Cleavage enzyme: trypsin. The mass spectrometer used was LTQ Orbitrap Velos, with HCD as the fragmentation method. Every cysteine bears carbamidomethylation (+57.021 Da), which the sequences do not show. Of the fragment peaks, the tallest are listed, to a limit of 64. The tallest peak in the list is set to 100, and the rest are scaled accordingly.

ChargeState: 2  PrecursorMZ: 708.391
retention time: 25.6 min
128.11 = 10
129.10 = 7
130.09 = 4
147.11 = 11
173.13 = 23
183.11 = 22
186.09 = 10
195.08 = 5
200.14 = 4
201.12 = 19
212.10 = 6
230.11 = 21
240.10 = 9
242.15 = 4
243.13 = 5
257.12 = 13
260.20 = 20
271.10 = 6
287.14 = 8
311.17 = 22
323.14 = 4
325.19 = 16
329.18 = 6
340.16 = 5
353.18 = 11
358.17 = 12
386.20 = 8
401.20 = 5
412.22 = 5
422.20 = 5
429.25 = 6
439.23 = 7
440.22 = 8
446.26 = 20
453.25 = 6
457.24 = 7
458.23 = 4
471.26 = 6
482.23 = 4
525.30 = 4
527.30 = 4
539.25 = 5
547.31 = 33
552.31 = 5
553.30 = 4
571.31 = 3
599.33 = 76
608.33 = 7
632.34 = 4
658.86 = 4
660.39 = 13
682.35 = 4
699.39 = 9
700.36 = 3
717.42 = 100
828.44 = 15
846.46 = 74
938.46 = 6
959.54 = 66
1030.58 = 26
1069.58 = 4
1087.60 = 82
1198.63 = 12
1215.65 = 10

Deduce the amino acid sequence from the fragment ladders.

For precursor m/z 708.391 and charge 2+: neutral mass 1414.767 Da.

y series, read from the C-terminus, starting from water plus a proton (19.018):
y1 147.11: +128.09 = K
y2 260.20: +113.09 = L/I
y? 446.26: +186.06 = a mass that would fit W, or A + D, or E + G
y? 547.31: +101.05 = T
y? 660.39: +113.08 = L/I
y? 717.42: +57.03 = G
y? 846.46: +129.04 = E
y? 959.54: +113.08 = L/I
y? 1030.58: +71.04 = A
y? 1087.60: +57.02 = G
y? 1215.65: +128.05 = Q
Delta mass, final y ion to intact peptide (MH+): 200.12 = a mass that would fit L/I + S, or T + V

b series, N-terminal end first, starting from the mass of a proton (1.007):
b2 201.12: +200.11 = a mass that would fit L/I + S, or T + V
b3 329.18: +128.06 = Q
b4 386.20: +57.02 = G
b5 457.24: +71.04 = A

These singly charged ions give only part of the sequence: <gap 200.11>QGALEGLT<gap 186.06>LK. Read L as L or I.

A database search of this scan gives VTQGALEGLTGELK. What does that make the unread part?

Gap 200.11 -> VT (200.116)
Gap 186.06 -> GE (186.064)
The whole peptide comes to 1414.767 Da, against 1414.767 measured.

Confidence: 99%
Matched peaks: y1-18 = 129.10; y1-17 = 130.09; y1 = 147.11; a2 = 173.13; b2-18 = 183.11; int. QG = 186.09; b2 = 201.12; int. TQ-18 = 212.10; int. TQ = 230.11; int. GAL = 242.15; int. LE = 243.13; int. QGA = 257.12; y2 = 260.20; int. TQG = 287.14; b3-18 = 311.17; b3 = 329.18; int. TQGA = 358.17; b4 = 386.20; int. EGLT = 401.20; a5 = 429.25; b5-18 = 439.23; b5-17 = 440.22; y4 = 446.26; b5 = 457.24; y5 = 547.31; b6-18 = 552.31; b6-17 = 553.30; y12-18^2+ = 599.33; y12^2+ = 608.33; y13^2+ = 658.86; y6 = 660.39; b7-17 = 682.35; parent-18^2+ = 699.39; y7 = 717.42; y8-18 = 828.44; y8 = 846.46; y9 = 959.54; y10 = 1030.58; y11-18 = 1069.58; y11 = 1087.60; y12-17 = 1198.63; y12 = 1215.65